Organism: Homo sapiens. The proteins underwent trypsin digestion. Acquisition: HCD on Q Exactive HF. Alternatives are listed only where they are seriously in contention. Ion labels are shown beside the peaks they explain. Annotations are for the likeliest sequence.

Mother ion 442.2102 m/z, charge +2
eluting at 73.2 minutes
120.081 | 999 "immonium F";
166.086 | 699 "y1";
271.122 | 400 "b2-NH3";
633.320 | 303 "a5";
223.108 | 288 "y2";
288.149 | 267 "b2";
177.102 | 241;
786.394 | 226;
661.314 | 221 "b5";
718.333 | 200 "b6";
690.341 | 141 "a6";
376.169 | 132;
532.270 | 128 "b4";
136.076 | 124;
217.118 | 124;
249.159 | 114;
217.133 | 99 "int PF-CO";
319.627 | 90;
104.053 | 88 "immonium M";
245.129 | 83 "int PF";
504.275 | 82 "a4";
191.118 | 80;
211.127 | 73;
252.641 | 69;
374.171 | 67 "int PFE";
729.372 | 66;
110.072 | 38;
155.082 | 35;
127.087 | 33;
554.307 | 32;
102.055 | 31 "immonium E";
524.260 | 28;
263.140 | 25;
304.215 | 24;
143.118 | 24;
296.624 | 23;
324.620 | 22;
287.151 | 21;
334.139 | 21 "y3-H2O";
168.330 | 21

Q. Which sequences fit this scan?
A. {"MRPFEGF": 0.90}

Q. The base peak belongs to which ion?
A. m/z 120.081 corresponds to immonium F, i.e. the immonium ion of phenylalanine.

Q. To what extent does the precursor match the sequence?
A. The m/z should be 442.2102 in theory, so the error is 0.0 ppm.